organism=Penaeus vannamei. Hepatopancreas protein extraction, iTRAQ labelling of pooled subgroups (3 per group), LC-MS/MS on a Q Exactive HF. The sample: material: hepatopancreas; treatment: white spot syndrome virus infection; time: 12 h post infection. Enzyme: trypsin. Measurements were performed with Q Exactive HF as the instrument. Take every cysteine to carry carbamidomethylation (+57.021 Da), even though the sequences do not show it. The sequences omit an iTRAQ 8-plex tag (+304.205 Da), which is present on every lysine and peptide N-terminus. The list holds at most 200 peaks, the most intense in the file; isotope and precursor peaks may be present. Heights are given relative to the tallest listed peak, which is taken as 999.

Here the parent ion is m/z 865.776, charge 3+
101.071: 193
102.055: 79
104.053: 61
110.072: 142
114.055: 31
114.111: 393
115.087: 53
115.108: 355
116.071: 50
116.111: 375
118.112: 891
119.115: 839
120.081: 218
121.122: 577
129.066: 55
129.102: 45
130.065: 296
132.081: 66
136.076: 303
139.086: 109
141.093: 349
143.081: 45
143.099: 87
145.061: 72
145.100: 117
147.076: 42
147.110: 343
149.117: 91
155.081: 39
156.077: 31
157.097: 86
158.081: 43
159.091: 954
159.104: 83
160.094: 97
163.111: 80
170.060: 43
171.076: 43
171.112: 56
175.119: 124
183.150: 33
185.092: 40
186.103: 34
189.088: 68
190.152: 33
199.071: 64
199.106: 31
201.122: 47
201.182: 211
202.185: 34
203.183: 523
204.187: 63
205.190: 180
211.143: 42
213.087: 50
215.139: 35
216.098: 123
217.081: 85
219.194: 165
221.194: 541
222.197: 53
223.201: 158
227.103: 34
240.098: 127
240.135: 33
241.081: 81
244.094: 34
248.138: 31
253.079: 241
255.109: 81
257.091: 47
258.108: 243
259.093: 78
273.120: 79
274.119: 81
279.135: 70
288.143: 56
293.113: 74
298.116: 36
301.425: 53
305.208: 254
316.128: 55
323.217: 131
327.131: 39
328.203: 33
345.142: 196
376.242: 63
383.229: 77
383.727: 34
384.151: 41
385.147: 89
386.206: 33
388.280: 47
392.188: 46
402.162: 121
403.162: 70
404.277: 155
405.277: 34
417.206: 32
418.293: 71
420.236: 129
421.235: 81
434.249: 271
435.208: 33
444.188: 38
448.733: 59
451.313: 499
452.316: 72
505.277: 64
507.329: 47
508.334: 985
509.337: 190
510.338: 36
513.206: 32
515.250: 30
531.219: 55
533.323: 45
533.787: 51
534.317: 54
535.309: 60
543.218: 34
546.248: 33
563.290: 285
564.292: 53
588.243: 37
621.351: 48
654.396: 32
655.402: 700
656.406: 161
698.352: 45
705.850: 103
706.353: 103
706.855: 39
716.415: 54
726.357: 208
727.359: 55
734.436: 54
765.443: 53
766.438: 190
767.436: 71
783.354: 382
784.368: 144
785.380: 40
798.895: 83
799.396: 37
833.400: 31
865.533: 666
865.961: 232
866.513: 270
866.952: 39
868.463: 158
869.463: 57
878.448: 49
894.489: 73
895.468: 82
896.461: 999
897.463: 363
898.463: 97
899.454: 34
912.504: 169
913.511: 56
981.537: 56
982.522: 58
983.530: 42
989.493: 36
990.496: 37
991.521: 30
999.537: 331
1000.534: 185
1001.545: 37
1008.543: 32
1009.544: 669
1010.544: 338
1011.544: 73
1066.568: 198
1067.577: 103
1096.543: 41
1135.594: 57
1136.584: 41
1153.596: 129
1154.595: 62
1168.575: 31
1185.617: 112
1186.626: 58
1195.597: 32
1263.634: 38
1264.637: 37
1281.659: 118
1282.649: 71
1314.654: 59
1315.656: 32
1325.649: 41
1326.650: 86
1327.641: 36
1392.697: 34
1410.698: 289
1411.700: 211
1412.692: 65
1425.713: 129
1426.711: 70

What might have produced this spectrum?
EEYGLIGSQEWSEQFGK (confident)

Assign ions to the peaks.
y1 451.313 | y2 508.334 | y3 655.402 | y3^2 328.203 | y5 912.504 | y6 999.537 | y7 1185.617 | y8 1314.654 | b1 434.249 | b2 563.290 | b3 726.357 | b5 896.461 | b6 1009.544 | b7 1066.568 | b8 1153.596 | b9 1281.659 | b10 1410.698 | y4-NH3 766.438 | y5-H2O 894.489 | y5-NH3 895.468 | y6-H2O 981.537 | y6-NH3 982.522 | y7-NH3 1168.575 | b5-H2O 878.448 | b6-H2O 991.521 | b8-H2O 1135.594 | b9-H2O 1263.634 | b10-H2O 1392.697 | a3 698.352 | a5 868.463 | internal GS 145.061 | internal GL 171.112 | internal SE-H2O 199.071 | internal SQ 216.098 | internal SE 217.081 | internal QE-H2O 240.098 | internal GSQ-H2O 255.109 | internal QE 258.108 | internal GSQ 273.120 | internal EY 293.113 | internal EW-H2O 298.116 | internal EW 316.128 | internal GSQE 402.162 | internal QEW 444.188 | internal SQEW 531.219 | imm. Q 101.071 | imm. E 102.055 | imm. Y 136.076 | imm. W 159.091 | tag reporter 114.111 | tag reporter 115.108 | tag reporter 116.111 | tag reporter 118.112 | tag reporter 119.115 | tag reporter 121.122 | imm. W+i 160.094 | internal GSQE+i 403.162 | y1+i 452.316 | y2+i 509.337 | y2+2i 510.338 | b2+i 564.292 | y3+i 656.406 | b3+i 727.359 | y4-NH3+i 767.436 | a5+i 869.463 | b5+i 897.463 | b5+2i 898.463 | y5+i 913.511 | y6-NH3+i 983.530 | y6+i 1000.534 | y6+2i 1001.545 | b6+i 1010.544 | b6+2i 1011.544 | b7+i 1067.577 | b8+i 1154.595 | y7+i 1186.626 | b9-H2O+i 1264.637 | y8+i 1315.656 | b10+i 1411.700 | b10+2i 1412.692

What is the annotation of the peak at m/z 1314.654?
The signal at m/z 1314.654 corresponds to y8, namely the last 8 residues (EWSEQFGK), charge 1+.

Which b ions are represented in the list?
b1, b2, b3, b5, b6, b7, b8, b9 and b10.

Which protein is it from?
glutamate carboxypeptidase II (C7M84_003149, A0A423TNU3), residues 429 to 445.